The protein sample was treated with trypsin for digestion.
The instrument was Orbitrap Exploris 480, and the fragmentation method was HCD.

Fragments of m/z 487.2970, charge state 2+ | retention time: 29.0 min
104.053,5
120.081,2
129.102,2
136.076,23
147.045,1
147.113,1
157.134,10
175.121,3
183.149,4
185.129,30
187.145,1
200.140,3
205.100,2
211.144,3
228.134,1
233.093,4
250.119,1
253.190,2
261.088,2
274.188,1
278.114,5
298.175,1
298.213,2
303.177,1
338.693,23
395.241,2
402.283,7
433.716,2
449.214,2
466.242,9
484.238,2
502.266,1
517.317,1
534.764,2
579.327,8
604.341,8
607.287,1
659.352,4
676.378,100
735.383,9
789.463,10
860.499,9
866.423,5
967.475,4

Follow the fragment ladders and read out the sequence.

The precursor, m/z 487.2970 with charge state 2+, has neutral mass 972.579 Da.

y series, read from the C-terminus, starting from water plus a proton (19.018):
y1 175.121: +156.103 = R
y2 303.177: +128.056 = Q
y3 466.242: +163.065 = Y
y4 579.327: +113.085 = L/I
y5 676.378: +97.051 = P
y6 789.463: +113.085 = L/I
y7 860.499: +71.036 = A
How far from the last y ion to MH+? 113.09 = L/I

In the b series, reading runs from the N-terminus and begins at a proton (1.007):
b2 185.129: +184.122 = a gap, perhaps A + L/I
b3 298.213: +113.084 = L/I

Peptide matched to the spectrum: IAIPLYQR, computed mass 972.576 Da. The mass differences alone cannot distinguish L from I.

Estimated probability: 0.99
Fragment annotation:
ion	m/z
Imm-Y	136.08
a_2	157.13
y_1	175.12
IP-CO internal	183.15
b_2	185.13
IP internal	211.14
b_3	298.21
y_2	303.18
y_5 2+	338.69
y_3-NH3	449.21
y_3	466.24
PLYQ internal	502.27
y_4	579.33
y_5-NH3	659.35
y_5	676.38
y_6	789.46
y_7	860.50